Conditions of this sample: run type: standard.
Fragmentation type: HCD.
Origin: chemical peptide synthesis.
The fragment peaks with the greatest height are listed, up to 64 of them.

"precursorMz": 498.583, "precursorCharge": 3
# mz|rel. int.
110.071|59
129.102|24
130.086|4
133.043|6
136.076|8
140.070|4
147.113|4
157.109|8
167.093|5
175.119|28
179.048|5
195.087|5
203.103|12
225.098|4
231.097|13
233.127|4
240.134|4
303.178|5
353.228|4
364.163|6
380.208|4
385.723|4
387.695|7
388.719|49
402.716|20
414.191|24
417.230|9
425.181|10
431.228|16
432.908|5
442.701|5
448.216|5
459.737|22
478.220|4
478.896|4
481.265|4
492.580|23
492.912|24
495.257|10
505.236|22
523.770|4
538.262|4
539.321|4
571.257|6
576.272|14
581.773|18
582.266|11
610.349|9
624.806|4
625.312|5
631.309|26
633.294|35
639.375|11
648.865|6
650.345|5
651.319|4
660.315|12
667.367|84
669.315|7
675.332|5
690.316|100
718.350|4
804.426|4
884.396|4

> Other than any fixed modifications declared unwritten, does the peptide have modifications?
Negative.

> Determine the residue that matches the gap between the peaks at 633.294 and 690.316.
The two peaks differ by 57.022; this matches glycine (G), residue mass 57.021.

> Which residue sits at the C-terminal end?
Residue: arginine (R).

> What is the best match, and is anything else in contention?
RPVWAGHGGAGGTDR
Probability: 0.99

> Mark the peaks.
mz,ion
110.071,imm(H)
157.109,y(1)-H2O
167.093,int. GH-CO
175.119,y(1)
195.087,int. GH
353.228,b(3)
402.716,b(7)(2+)
414.191,y(9)(2+)
431.228,b(8)(2+)
442.701,y(10)(2+)
448.216,y(4)
459.737,b(9)(2+)
478.220,y(11)(2+)
492.580,parent-H2O(3+)
492.912,parent-NH3(3+)
495.257,b(10)(2+)
505.236,y(5)
523.770,b(11)(2+)
571.257,y(12)(2+)
576.272,y(6)
610.349,b(5)
633.294,y(7)
639.375,a(6)
650.345,b(6)-NH3
660.315,b(14)(2+)
667.367,b(6)
669.315,y(14)(2+)
690.316,y(8)
804.426,b(7)
884.396,y(10)

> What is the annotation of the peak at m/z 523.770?
The peak at m/z 523.770 is assigned to b(11)(2+), which represents the first 11 residues (RPVWAGHGGAG), charge 2+.

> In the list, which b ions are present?
b3, b5, b6, b7, b8, b9, b10, b11 and b14.